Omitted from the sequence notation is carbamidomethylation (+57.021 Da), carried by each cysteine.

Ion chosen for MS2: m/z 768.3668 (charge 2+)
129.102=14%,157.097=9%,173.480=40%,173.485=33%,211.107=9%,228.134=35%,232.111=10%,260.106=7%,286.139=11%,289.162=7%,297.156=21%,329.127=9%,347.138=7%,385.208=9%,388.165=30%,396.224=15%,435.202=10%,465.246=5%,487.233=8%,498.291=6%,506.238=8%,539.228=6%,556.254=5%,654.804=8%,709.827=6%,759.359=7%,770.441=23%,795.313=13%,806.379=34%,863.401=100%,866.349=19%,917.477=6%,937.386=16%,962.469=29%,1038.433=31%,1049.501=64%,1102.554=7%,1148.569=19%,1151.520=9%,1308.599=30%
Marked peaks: y2 = 289.162 | y7 = 806.379 | y8 = 863.401 | y9 = 962.469 | y10 = 1049.501 | y11 = 1148.569 | y12 = 1308.599 | y12 2+ = 654.804 | b2 = 228.134 | b3 = 388.165 | b4 = 487.233 | y13-H2O 2+ = 709.827 | b2-NH3 = 211.107 | b5-H2O = 556.254 | parent-H2O 2+ = 759.359 | internal CV-CO = 232.111 | internal CV = 260.106 | internal CVS-H2O = 329.127 | internal CVS = 347.138
Interpretation: VQCVSVGPGSFENR
Probability: 99%
Theoretical neutral mass: 1534.7198 Da; Precursor mass error: -0.5 ppm; Cleavages seen: 7 of 13; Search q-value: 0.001; Taxon: Chlamydomonas reinhardtii; Neutral mass: 1534.719 Da; Order taken from the database: V1-Q2, P8-E12, N13-R14
Looks chimeric with: GVEVLTAACEACQK (2+, m/z 768.37): b2 = 157.097 | b3 = 286.139 | b4 = 385.208 | y3 = 435.202 | b5 = 498.291 | y4 = 506.238 | y6 = 795.313 | y7 = 866.349 | y8 = 937.386 | y9 = 1038.433 | y10 = 1151.520

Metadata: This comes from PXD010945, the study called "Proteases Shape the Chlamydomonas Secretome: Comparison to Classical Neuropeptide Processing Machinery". Species of origin: Chlamydomonas reinhardtii. Sample conditions: material: soluble secretome of mating gametes; extract: SDS-PAGE gel slice, tryptic digest. Digestion was done with trypsin. Note that the data were acquired on Orbitrap Fusion with HCD fragmentation.